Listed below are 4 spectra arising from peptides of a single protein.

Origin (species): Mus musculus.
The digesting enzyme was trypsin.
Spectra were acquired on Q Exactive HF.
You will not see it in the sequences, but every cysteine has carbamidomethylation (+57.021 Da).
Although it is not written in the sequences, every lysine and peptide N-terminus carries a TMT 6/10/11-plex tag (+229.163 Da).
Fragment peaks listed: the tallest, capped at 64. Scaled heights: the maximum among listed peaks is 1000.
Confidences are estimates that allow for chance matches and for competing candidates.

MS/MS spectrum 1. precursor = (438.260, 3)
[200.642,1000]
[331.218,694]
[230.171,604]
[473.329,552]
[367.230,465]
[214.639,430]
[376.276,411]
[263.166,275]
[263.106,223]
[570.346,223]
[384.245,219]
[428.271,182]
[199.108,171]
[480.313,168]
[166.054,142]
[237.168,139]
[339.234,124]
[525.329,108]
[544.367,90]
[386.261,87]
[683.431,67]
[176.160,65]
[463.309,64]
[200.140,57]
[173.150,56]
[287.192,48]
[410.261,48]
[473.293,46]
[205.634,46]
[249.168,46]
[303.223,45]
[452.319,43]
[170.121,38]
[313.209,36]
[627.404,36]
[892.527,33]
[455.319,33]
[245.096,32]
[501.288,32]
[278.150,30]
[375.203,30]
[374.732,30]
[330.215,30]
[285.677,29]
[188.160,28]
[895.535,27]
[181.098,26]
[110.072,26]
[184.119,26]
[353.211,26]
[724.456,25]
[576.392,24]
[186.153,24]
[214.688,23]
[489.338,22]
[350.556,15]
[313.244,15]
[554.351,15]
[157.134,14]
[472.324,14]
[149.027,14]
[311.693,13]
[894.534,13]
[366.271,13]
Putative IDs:
* TPPPM[Oxidation]APK (confidence 0.90)
Peak labels:
230.171 → tag ion
237.168 → y2++
303.223 → a1
331.218 → b1
376.276 → y1
410.261 → b2-H2O
428.271 → b2
455.319 → y2-H2O
473.329 → y2
525.329 → b3
544.367 → y3
627.404 → y4-CH4SO
724.456 → y5-CH4SO

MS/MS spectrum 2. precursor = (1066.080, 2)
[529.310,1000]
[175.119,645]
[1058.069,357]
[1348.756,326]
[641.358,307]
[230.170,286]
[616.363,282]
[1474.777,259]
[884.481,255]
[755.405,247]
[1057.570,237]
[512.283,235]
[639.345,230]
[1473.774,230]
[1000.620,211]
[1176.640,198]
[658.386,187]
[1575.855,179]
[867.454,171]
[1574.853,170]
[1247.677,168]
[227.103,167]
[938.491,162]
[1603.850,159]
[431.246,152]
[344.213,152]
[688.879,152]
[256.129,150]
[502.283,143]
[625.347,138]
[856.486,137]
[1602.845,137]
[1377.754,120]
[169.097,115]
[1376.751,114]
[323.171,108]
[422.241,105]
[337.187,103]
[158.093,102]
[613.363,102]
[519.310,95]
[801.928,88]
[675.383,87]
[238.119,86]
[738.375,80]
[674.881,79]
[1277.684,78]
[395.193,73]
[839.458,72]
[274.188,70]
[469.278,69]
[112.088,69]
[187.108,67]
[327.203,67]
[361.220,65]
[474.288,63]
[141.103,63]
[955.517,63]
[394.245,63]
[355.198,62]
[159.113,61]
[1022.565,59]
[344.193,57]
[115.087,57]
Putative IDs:
* NSARPEAPGPAVPEPASVR (confidence 0.99)
Peak labels:
112.088 → imm. R-NH3
141.103 → internal AP-CO
158.093 → y1-NH3
159.113 → internal SV-CO
169.097 → internal AP
175.119 → y1
187.108 → internal SV
227.103 → internal PE
230.170 → tag ion
238.119 → internal PAS-H2O
256.129 → internal PAS
274.188 → y2
323.171 → internal APGP
344.193 → y3-NH3
344.213 → b1
355.198 → internal PASV
361.220 → y3
395.193 → internal PEAP
422.241 → internal PGPAV
431.246 → b2
474.288 → a3
502.283 → b3
512.283 → y5-NH3
529.310 → y5
639.345 → b11++
641.358 → b4-NH3
658.386 → b4
688.879 → b12++
738.375 → y7-NH3
755.405 → y7
801.928 → b14++
856.486 → a6
867.454 → b6-NH3
884.481 → b6
938.491 → b7-NH3
955.517 → b7
1022.565 → y10
1057.570 → parent-NH3++
1058.069 → parent-NH3++ M+1
1176.640 → y12
1247.677 → y13
1277.684 → b11
1348.756 → a12
1376.751 → b12
1377.754 → b12 M+1
1574.853 → a14
1575.855 → a14 M+1
1602.845 → b14
1603.850 → b14 M+1

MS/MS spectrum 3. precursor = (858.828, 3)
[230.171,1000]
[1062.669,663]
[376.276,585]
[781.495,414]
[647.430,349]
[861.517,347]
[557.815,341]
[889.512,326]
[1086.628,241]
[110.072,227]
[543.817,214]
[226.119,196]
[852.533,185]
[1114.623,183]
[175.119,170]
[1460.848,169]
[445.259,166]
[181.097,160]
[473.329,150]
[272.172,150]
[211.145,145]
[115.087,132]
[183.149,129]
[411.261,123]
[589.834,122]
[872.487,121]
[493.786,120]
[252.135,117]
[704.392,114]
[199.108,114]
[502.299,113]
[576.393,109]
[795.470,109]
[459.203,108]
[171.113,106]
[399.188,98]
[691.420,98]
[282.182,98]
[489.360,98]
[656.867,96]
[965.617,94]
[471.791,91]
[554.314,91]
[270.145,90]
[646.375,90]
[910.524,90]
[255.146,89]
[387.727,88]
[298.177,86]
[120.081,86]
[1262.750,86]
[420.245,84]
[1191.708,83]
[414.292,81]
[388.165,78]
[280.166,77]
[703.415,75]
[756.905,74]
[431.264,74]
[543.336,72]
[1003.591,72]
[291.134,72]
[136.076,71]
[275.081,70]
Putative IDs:
* RFSTPAPQPTAEPLAPTVLVPR (confidence 0.99)
Peak labels:
120.081 → imm. F
175.119 → y1
230.171 → tag ion
252.135 → internal TPA-H2O
255.146 → y2-NH3
270.145 → internal TPA
272.172 → y2
280.166 → internal PTV-H2O
282.182 → internal PLA
298.177 → internal PTV
399.188 → internal PTAE
411.261 → internal PTVL
445.259 → b6++
493.786 → b7++
557.815 → b8++
656.867 → b10++
703.415 → b4-H2O
704.392 → b4-NH3
756.905 → b12++
781.495 → y7
852.533 → y8
861.517 → a6
872.487 → b6-NH3
889.512 → b6
965.617 → y9
1062.669 → y10
1086.628 → a8
1114.623 → b8
1191.708 → y11
1262.750 → y12
1460.848 → y14

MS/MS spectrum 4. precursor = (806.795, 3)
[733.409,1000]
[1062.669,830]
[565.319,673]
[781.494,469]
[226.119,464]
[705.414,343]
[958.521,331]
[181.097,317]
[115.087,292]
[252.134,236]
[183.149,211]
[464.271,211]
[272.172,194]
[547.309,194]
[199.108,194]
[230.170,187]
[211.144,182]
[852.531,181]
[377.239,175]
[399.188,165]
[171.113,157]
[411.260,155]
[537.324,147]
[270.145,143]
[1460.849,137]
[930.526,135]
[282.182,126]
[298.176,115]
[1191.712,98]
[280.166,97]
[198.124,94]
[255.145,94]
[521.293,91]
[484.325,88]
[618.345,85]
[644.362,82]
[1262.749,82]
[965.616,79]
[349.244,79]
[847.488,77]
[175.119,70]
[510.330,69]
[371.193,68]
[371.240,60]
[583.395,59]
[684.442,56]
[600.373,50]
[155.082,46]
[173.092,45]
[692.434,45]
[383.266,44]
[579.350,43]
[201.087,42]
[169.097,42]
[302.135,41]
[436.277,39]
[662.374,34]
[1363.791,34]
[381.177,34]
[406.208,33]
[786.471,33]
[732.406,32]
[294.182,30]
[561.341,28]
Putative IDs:
* FSTPAPQPTAEPLAPTVLVPR (confidence 0.99)
Peak labels:
155.082 → internal TA-H2O
169.097 → internal PA
171.113 → internal TP-CO
173.092 → internal TA
175.119 → y1
181.097 → internal TP-H2O
183.149 → internal PL-CO
198.124 → internal PQ-CO
199.108 → internal TP
201.087 → internal AE
211.144 → internal PL
226.119 → internal PQ
230.170 → tag ion
252.134 → internal TPA-H2O
255.145 → y2-NH3
270.145 → internal TPA
272.172 → y2
280.166 → internal PTV-H2O
282.182 → internal PLA
298.176 → internal PTV
302.135 → internal TAE
349.244 → a1
371.240 → y3
377.239 → b1
399.188 → internal PTAE
411.260 → internal PTVL
436.277 → a2
464.271 → b2
484.325 → y4
510.330 → internal PTVLV
537.324 → a3
547.309 → b3-H2O
565.319 → b3
579.350 → internal PLAPTV
583.395 → y5
644.362 → b4-H2O
662.374 → b4
684.442 → y6
705.414 → a5
733.409 → b5
781.494 → y7
852.531 → y8
930.526 → a7
958.521 → b7
965.616 → y9
1062.669 → y10
1191.712 → y11
1262.749 → y12
1363.791 → y13
1460.849 → y14

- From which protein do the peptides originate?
  Synaptopodin 2-like protein (Synpo2l, Q8BWB1).

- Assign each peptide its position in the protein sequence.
  NSARPEAPGPAVPEPASVR (589-607), TPPPMAPK (702-709), RFSTPAPQPTAEPLAPTVLVPR (888-909), FSTPAPQPTAEPLAPTVLVPR (889-909).

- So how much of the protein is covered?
  The covered part amounts to 49 of 975 residues (5%).